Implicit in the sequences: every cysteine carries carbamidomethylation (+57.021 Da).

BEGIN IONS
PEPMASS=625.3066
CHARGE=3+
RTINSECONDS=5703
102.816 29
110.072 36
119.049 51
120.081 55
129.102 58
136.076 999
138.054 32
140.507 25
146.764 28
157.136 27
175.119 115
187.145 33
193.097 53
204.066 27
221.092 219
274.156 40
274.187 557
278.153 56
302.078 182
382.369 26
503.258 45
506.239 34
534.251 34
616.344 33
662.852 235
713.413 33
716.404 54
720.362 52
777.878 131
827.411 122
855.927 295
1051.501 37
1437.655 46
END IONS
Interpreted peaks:
175.119,y1 +R
274.187,y2 +V
503.258,y4 +ND
616.344,y5 +L
662.852,y10^2
720.362,y11^2 +D
777.878,y12^2 +D
827.411,y13^2 +V
855.927,y14^2 +G
221.092,b2 +YG
193.097,a2
120.081,F immonium
136.076,Y immonium
Candidate: YGVDDIREFYLNDVR
ID confidence: 0.99
Theoretical neutral mass: 1872.9006 Da
Precursor error: -1.4 ppm
Explained intensity: 77%
Cleavages seen: 9 of 14

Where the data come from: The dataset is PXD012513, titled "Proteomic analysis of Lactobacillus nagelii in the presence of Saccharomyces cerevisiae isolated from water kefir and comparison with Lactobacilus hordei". Sample details: organism: Liquorilactobacillus hordei; strain: TMW 1.1822; material: whole culture cells; treatment: none (single culture); time: 10 hour; medium: water kefir medium. The peptides result from digestion with trypsin. The measurements used Q Exactive HF as the mass spectrometer and HCD for fragmentation.